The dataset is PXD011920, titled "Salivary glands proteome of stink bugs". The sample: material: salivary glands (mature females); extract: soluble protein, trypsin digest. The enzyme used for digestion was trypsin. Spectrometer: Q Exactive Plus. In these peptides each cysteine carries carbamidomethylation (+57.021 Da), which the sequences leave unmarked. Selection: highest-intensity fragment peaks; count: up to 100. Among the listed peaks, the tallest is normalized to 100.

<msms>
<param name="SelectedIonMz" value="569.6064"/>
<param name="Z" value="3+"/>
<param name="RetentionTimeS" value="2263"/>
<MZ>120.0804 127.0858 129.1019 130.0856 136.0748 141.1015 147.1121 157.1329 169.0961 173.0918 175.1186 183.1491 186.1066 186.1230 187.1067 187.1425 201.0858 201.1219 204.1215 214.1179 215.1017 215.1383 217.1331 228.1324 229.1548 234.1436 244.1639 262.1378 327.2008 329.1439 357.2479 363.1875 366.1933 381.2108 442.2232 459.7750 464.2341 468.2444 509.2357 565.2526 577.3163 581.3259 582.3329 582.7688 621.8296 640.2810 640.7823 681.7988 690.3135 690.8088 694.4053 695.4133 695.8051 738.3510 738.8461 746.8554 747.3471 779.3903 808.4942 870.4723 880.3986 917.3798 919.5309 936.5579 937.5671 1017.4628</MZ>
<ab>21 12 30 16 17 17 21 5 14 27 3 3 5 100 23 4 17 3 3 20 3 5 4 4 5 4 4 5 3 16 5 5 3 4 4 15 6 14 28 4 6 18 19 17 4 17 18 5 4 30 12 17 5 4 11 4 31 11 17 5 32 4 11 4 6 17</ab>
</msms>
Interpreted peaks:
mz,ion
120.0804,Imm-F
129.1019,y1-H2O
130.0856,y1-NH3
147.1121,y1
173.0918,y3-H2O++
186.1230,a2
187.1425,internal LT-CO
214.1179,b2
215.1383,internal LT
262.1378,y2
327.2008,b3
363.1875,y3
464.2341,y4
509.2357,y9++
577.3163,y5
582.7688,y10++
640.2810,y11++
640.7823,y11++ 13C
681.7988,y12-H2O++
690.8088,y12++
747.3471,y13++
880.3986,y8
1017.4628,y9
Shortlist: {"NVLTN[Deamidated]FHGMDLTTDK": "almost certain"}
Formula: C73H115N19O26S
Precursor error: -0.4 ppm
Bond coverage: 11 of 14
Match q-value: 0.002
Stretches of unproven order: N1-V2, G8-D10